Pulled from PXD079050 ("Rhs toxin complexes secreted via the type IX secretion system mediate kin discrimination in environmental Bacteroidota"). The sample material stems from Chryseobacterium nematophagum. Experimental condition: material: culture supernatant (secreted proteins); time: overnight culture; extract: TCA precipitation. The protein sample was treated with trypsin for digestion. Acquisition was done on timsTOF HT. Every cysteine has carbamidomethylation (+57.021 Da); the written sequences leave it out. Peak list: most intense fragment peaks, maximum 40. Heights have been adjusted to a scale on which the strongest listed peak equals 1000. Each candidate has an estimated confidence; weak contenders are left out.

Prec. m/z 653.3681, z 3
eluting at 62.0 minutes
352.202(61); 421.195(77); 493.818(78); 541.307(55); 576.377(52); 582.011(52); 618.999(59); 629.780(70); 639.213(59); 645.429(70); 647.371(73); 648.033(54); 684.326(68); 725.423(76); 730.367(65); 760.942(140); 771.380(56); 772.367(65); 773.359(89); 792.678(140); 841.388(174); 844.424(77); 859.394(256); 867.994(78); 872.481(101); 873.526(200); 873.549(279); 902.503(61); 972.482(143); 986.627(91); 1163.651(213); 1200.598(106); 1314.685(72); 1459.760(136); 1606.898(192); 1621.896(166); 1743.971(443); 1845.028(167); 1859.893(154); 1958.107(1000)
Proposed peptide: LTHSAFDSILDIVLKGTK, very high, 99%
Modifications: none
Monoisotopic mass: 1957.0884 Da
Precursor error: -3.0 ppm
Matched intensity: 61%
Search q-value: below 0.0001
Labelled peaks: 352.202 b3, 421.195 b8-H2O(2+), 493.818 y9(2+), 645.429 y6, 647.371 precursor-H2O(3+), 772.367 b7, 841.388 b8-H2O, 859.394 b8, 872.481 y16(2+), 873.549 y8, 972.482 b9, 986.627 y9, 1200.598 b11, 1606.898 y15, 1743.971 y16, 1845.028 y17, 1958.107 precursor